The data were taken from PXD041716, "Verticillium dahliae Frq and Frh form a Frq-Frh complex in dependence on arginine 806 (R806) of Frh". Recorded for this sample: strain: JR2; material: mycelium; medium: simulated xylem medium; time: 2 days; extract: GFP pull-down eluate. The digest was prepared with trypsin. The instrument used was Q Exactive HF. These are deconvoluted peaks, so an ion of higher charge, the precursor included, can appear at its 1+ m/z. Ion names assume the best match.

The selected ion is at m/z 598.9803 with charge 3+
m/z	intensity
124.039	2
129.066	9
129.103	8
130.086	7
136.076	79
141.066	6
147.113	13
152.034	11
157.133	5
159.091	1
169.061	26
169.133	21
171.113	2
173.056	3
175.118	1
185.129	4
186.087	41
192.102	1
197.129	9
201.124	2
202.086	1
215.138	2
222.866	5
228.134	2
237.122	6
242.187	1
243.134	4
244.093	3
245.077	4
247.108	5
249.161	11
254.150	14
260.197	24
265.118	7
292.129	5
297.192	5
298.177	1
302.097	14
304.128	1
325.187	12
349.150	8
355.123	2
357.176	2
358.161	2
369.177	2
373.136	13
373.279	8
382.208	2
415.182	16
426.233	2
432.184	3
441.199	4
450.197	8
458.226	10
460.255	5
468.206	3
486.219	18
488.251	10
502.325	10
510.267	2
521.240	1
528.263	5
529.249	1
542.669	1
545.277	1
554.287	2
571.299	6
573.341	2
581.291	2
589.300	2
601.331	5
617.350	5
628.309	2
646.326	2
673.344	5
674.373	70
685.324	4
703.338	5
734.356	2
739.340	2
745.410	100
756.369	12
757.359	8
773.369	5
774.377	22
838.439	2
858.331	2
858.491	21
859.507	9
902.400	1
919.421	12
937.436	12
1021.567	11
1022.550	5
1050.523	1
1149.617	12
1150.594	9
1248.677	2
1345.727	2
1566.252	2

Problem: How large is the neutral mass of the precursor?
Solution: Applying (m/z − 1.00728) × 3 yields 1793.919 Da.

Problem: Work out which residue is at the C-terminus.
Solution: It is lysine (K).

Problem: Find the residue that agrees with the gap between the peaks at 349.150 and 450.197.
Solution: Difference 101.047, in line with threonine (T) (residue mass 101.048).

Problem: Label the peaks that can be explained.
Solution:
147.113: y1
260.197: y2
373.279: y3
502.325: y4
617.350: y5
674.373: y6
745.410: y7
858.491: y8
1021.567: y9
1149.617: y11
1248.677: y12
1345.727: y13
186.087: b2
349.150: b3
450.197: b4
646.326: b6
703.338: b7
774.377: b8
937.436: b9
1050.523: b10
129.103: y1-H2O
130.086: y1-NH3
242.187: y2-H2O
169.061: b2-NH3
432.184: b4-H2O
628.309: b6-H2O
685.324: b7-H2O
756.369: b8-H2O
757.359: b8-NH3
919.421: b9-H2O
129.066: internal GA
157.133: internal LA-CO
169.133: internal PV-CO
173.056: internal GD
185.129: internal LA
197.129: internal PV
215.138: internal EI-CO
228.134: internal VGA
237.122: internal YT-CO
243.134: internal EI
244.093: internal AGD
245.077: internal DE
247.108: internal YT-H2O
254.150: internal PVG
265.118: internal YT
292.129: internal QY
298.177: internal TPV
302.097: internal GDE
325.187: internal PVGA
357.176: internal LAGD
358.161: internal DEI
373.136: internal AGDE
415.182: internal GDEI
488.251: internal PVGAY
601.331: internal PVGAYL
136.076: Y immonium

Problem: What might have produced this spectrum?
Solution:
1. GQYTPVGAYLAGDEIIK | 99%

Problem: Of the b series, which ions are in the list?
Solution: b2, b3, b4, b6, b7, b8, b9 and b10.

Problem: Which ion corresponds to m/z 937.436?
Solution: The m/z 937.436 peak is b9, meaning the first 9 residues (GQYTPVGAY), charge 1+.

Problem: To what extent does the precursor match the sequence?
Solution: -0.5 ppm, based on a calculated m/z of 598.9806.

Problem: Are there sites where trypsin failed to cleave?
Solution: There are none.